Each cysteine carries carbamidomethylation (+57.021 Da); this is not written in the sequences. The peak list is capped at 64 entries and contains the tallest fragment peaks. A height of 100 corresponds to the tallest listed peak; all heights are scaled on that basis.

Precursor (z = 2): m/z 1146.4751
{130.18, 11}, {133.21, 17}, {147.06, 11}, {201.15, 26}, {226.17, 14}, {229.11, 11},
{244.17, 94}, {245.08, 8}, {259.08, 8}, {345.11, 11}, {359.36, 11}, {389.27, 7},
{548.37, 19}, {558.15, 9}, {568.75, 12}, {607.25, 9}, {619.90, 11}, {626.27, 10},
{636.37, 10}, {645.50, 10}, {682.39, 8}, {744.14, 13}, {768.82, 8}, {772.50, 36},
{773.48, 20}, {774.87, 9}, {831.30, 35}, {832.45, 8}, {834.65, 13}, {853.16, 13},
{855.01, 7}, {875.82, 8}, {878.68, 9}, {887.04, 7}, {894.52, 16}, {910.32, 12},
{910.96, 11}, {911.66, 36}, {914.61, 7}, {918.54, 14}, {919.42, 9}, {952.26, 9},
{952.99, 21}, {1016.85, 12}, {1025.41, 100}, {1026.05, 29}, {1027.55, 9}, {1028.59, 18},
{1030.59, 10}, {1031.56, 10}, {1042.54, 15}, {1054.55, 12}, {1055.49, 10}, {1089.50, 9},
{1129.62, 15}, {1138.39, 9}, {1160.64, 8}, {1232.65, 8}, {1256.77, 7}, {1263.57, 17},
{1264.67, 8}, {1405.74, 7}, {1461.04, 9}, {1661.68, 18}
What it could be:
  DICPSAMGYHNQGHDSYDPK (0.90)
Theoretical neutral mass: 2290.9372 Da
Error: -0.7 ppm
Intensity explained: 23%
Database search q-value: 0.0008
Observed mass: 2290.936 Da
Matched peaks:
{130.18, 11} = y_1-17, {133.21, 17} = unassigned, {147.06, 11} = y_1, {201.15, 26} = a_2, {226.17, 14} = y_2-18, {229.11, 11} = b_2,
{244.17, 94} = y_2, {245.08, 8} = unassigned, {259.08, 8} = unassigned, {345.11, 11} = unassigned, {359.36, 11} = y_3, {389.27, 7} = b_3,
{548.37, 19} = unassigned, {558.15, 9} = unassigned, {568.75, 12} = unassigned, {607.25, 9} = unassigned, {619.90, 11} = unassigned, {626.27, 10} = b_6-18,
{636.37, 10} = unassigned, {645.50, 10} = unassigned, {682.39, 8} = unassigned, {744.14, 13} = unassigned, {768.82, 8} = unassigned, {772.50, 36} = unassigned,
{773.48, 20} = unassigned, {774.87, 9} = unassigned, {831.30, 35} = unassigned, {832.45, 8} = unassigned, {834.65, 13} = unassigned, {853.16, 13} = unassigned,
{855.01, 7} = unassigned, {875.82, 8} = unassigned, {878.68, 9} = unassigned, {887.04, 7} = unassigned, {894.52, 16} = unassigned, {910.32, 12} = unassigned,
{910.96, 11} = unassigned, {911.66, 36} = unassigned, {914.61, 7} = unassigned, {918.54, 14} = y_8, {919.42, 9} = y_8 M+1, {952.26, 9} = unassigned,
{952.99, 21} = unassigned, {1016.85, 12} = unassigned, {1025.41, 100} = unassigned, {1026.05, 29} = unassigned, {1027.55, 9} = unassigned, {1028.59, 18} = unassigned,
{1030.59, 10} = unassigned, {1031.56, 10} = unassigned, {1042.54, 15} = unassigned, {1054.55, 12} = unassigned, {1055.49, 10} = unassigned, {1089.50, 9} = unassigned,
{1129.62, 15} = unassigned, {1138.39, 9} = unassigned, {1160.64, 8} = y_10, {1232.65, 8} = unassigned, {1256.77, 7} = unassigned, {1263.57, 17} = unassigned,
{1264.67, 8} = unassigned, {1405.74, 7} = unassigned, {1461.04, 9} = unassigned, {1661.68, 18} = unassigned

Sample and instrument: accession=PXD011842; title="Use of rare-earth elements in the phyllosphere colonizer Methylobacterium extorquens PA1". Biological source: Methylorubrum extorquens PA1. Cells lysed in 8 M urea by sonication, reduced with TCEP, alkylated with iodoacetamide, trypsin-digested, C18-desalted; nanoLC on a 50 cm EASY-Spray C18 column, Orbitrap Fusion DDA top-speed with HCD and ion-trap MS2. The sample: strain: PA1; material: bacterial cells. Proteins were digested with trypsin. Instrument: Orbitrap Fusion, HCD. Expect fragment mass errors of up to 0.5 m/z.